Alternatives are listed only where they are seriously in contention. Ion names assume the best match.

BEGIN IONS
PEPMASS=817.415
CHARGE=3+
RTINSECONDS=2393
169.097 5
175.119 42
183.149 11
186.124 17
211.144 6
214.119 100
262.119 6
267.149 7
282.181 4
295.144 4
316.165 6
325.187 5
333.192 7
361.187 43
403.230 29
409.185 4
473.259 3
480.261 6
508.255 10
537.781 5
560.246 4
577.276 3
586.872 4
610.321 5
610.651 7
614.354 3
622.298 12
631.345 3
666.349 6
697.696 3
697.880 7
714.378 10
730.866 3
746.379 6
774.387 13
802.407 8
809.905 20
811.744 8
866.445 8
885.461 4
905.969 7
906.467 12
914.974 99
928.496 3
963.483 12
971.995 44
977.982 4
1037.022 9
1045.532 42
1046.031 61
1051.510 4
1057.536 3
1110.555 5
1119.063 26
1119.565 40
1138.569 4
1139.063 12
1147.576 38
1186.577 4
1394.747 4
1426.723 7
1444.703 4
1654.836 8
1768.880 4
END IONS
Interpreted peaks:
y1 175.119
internal-PI-CO 183.149
a2 186.124
internal-PI 211.144
b2 214.119
internal-FN 262.119
internal-FF-CO 267.149
internal-PIA 282.181
internal-FF 295.144
internal-NPI 325.187
a3 333.192
b3 361.187
y3 403.230
internal-FFN 409.185
y8++ 473.259
a4 480.261
b4 508.255
y9++ 537.781
b5 622.298
y5 631.345
y11++ 666.349
y12++ 730.866
y19+++ 746.379
y13++ 774.387
y14++ 809.905
precursor-NH3+++ 811.744
y15++ 866.445
b8-H2O 885.461
y16-H2O++ 905.969
y16-NH3++ 906.467
y16++ 914.974
y17-NH3++ 963.483
y17++ 971.995
y18-NH3++ 1037.022
y18++ 1045.532
y18++ iso1 1046.031
y9-NH3 1057.536
y19-NH3++ 1110.555
y19++ 1119.063
y19++ iso1 1119.565
b20++ 1138.569
y20-NH3++ 1139.063
y20++ 1147.576
y10-NH3 1186.577
Call: (cam)-VGFFNPIASEKEEGTRLDLDR - very likely
Molecular formula: C107H168N30O36 | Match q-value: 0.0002 | Observed mass: 2449.223 Da

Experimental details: Conditions of this sample: method: data-dependent acquisition. Digest: trypsin. MS2 fragmentation method: HCD.